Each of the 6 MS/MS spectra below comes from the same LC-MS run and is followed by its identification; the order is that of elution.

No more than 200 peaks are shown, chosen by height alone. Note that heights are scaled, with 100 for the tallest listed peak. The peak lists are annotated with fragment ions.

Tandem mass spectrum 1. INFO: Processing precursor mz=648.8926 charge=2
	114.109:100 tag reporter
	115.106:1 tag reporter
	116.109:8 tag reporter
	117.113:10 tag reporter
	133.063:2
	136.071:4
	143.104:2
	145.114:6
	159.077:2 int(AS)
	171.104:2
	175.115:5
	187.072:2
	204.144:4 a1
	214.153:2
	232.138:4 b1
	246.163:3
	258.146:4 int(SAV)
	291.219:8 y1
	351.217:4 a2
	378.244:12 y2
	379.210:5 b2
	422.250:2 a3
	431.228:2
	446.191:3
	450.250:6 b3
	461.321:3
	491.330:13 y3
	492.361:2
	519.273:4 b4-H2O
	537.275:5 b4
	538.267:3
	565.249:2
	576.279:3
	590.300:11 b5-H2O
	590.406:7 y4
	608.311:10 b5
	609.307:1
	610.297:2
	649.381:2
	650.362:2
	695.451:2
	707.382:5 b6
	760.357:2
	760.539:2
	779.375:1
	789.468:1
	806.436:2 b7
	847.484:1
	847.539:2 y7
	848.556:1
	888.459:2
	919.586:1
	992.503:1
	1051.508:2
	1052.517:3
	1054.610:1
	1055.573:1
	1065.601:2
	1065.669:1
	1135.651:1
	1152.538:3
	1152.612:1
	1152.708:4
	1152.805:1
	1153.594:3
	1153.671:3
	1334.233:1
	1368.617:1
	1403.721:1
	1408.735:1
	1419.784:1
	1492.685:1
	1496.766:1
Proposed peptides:
1. [iTRAQ4plex]-SFASAVVISK[iTRAQ4plex] (confidence 0.99)
Backbone bonds with an ion: 9 of 9
Taxon: Corchorus olitorius

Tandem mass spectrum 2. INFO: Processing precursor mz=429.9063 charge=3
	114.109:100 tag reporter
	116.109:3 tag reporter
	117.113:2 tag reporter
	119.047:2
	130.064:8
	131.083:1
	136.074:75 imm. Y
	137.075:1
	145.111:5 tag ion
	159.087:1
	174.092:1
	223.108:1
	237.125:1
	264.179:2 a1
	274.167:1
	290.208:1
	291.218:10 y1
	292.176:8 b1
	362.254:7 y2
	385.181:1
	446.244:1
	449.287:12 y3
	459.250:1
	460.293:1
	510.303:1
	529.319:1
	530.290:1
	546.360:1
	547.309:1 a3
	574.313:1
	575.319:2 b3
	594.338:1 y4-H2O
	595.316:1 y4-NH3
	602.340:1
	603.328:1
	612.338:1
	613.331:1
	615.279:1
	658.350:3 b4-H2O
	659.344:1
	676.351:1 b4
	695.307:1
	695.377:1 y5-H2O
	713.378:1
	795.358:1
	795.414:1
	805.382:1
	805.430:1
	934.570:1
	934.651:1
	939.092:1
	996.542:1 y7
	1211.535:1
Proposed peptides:
1. [iTRAQ4plex]-FPWTYSAK[iTRAQ4plex] (confidence 0.99)
Backbone bonds with an ion: 6 of 7
Taxon: Corchorus olitorius

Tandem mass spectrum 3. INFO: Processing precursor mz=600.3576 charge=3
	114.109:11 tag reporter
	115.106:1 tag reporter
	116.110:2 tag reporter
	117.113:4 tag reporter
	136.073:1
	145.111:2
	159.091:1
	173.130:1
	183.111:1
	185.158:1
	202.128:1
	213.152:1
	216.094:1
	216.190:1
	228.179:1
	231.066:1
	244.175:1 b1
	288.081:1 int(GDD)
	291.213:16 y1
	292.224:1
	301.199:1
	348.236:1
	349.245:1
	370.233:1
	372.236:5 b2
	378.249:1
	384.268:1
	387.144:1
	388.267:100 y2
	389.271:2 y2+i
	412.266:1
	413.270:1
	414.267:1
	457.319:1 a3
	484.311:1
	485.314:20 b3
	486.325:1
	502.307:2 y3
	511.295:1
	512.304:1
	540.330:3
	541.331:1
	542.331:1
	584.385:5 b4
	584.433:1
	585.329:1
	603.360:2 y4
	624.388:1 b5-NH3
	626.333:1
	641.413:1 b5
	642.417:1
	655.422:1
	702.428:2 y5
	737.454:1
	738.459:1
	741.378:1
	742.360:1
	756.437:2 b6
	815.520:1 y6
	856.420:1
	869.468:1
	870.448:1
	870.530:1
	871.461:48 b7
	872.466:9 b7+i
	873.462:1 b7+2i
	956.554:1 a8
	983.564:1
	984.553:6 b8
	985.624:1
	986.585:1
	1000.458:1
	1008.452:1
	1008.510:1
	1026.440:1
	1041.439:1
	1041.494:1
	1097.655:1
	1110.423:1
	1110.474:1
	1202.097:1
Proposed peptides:
1. [iTRAQ4plex]-VQIVGDDLLVTNPK[iTRAQ4plex] (confidence 0.99)
Backbone bonds with an ion: 13 of 13

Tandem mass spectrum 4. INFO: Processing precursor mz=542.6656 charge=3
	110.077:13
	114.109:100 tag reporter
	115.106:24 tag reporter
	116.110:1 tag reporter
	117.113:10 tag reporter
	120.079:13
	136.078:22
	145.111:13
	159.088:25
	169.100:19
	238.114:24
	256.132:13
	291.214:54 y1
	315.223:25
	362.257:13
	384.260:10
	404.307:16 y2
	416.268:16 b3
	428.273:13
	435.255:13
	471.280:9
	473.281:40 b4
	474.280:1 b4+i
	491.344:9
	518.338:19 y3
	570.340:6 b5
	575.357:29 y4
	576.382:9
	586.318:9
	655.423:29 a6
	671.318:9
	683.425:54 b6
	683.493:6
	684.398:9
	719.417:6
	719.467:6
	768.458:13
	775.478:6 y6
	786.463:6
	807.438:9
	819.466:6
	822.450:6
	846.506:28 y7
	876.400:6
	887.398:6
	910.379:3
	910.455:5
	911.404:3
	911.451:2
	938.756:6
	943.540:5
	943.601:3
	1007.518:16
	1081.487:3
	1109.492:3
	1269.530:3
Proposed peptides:
1. [iTRAQ4plex]-GLTGPLPASIGNLK[iTRAQ4plex] (confidence 0.99)
Backbone bonds with an ion: 10 of 13
Taxon: Corchorus olitorius

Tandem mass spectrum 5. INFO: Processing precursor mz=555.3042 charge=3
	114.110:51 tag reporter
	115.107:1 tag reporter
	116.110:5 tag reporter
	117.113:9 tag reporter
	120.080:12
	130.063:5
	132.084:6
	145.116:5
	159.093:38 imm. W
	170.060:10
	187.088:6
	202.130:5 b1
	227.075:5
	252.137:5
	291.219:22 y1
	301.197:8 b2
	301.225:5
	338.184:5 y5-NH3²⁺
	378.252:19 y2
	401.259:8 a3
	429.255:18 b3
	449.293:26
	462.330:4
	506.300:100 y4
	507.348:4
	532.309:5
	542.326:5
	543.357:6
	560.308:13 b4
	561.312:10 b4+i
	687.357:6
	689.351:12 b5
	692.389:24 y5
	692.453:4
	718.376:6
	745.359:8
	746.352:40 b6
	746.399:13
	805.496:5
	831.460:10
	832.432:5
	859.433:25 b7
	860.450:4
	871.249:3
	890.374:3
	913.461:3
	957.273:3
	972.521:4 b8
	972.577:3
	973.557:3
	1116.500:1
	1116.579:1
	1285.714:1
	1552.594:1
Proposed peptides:
1. [iTRAQ4plex]-GVQMEGLLWGASK[iTRAQ4plex] (confidence 0.99)
Backbone bonds with an ion: 11 of 12
Taxon: Corchorus olitorius

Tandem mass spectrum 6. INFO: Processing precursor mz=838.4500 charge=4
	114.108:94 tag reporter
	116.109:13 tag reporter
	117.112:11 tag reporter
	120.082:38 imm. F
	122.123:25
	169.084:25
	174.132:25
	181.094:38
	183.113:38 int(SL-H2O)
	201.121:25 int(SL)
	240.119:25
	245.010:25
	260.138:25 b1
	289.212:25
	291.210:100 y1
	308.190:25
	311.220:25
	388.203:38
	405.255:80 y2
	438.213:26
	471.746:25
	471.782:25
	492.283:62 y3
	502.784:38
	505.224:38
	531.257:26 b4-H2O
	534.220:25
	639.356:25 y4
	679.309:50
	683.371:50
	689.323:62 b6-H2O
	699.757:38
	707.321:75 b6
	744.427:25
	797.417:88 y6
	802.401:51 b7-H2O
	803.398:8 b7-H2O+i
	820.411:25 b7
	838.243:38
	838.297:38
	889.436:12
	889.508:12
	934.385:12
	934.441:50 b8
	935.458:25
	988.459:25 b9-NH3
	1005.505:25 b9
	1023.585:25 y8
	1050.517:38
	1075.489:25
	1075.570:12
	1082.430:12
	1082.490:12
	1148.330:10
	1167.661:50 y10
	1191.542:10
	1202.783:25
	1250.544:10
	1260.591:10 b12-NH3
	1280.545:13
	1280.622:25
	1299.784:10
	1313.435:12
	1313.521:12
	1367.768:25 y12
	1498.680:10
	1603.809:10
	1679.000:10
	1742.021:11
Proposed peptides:
1. [iTRAQ4plex]-DSTTASLNAANSNIPAPTLSLSGLISAFSNK[iTRAQ4plex] (confidence 0.90)
Backbone bonds with an ion: 13 of 30
Taxon: Corchorus olitorius

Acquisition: Organism of origin: Corchorus olitorius. Experimental condition: run type: fraction series; material: seedling extracellular matrix; extract: CaCl2-extracted cell wall proteins; itraq mix: uninfected control (114), Macrophomina phaseolina infected 24 h (115), 48 h (116), 96 h (117); fraction: SCX fraction 1. Digestion protease: trypsin. The instrument was TripleTOF 6600.